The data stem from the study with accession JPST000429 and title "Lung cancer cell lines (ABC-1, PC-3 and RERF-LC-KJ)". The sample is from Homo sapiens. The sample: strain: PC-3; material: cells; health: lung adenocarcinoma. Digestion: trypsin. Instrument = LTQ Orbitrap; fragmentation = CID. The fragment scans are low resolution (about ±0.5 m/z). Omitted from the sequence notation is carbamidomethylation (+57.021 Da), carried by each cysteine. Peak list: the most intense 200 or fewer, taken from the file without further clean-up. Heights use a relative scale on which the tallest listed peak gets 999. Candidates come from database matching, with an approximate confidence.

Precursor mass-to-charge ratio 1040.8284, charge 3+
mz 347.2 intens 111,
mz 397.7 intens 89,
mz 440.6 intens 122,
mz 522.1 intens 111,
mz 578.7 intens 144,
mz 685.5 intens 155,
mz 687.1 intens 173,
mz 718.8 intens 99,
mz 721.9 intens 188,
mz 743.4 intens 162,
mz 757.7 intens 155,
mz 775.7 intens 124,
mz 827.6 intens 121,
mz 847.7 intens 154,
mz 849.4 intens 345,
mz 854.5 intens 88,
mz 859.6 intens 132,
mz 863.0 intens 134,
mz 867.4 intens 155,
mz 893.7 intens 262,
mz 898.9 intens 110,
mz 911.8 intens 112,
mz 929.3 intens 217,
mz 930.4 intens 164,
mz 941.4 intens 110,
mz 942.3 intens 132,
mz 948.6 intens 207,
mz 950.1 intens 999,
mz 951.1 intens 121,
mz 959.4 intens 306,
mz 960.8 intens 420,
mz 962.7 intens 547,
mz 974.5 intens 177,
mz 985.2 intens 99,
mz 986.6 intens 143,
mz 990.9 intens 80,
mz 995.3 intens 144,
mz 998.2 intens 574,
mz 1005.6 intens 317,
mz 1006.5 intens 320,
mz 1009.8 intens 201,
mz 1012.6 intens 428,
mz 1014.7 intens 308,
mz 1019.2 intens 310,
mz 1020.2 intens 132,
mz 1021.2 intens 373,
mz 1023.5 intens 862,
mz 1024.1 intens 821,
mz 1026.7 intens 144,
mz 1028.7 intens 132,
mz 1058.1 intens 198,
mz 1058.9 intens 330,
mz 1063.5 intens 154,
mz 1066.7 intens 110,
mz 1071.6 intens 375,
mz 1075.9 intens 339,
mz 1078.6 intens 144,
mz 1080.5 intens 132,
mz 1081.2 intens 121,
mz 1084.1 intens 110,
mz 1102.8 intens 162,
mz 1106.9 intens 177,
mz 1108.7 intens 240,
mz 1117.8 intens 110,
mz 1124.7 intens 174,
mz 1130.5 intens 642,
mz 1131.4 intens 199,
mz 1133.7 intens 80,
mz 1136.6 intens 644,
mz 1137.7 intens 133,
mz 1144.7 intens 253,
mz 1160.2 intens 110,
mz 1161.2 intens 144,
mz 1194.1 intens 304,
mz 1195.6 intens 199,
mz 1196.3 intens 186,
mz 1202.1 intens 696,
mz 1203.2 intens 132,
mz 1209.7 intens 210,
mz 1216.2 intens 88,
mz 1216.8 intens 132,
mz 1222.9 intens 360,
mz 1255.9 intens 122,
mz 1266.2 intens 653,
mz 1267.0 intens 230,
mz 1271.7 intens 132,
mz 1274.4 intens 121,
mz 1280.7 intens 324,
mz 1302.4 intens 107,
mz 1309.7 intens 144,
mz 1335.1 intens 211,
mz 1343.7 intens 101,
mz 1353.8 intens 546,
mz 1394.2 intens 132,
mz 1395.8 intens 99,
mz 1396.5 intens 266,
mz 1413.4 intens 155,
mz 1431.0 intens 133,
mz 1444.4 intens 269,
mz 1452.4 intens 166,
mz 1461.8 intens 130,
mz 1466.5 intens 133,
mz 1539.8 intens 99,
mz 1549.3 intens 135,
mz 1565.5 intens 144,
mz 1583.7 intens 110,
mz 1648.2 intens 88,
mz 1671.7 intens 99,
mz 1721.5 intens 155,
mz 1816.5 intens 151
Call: [+43.0058]-EELFQGDAFHQSDTHIFIIMGASGDLAK, outside chance, 30%
Observed mass: 3119.463 Da
Peak assignments:
- y8, 718.8
- y9, 849.4
- b15++, 893.7
- b16++, 950.1
- y10, 962.7
- b17-H2O++, 1014.7
- y19++, 1021.2
- b17++, 1023.5
- y11, 1075.9
- b18++ or b9, 1080.5
- y21++, 1130.5
- b19++, 1136.6
- b20++, 1202.1
- y23++, 1216.2
- y12, 1222.9
- b22++, 1266.2
- b23++, 1309.7
- y25++, 1353.8
- b25++, 1395.8
- b26++, 1452.4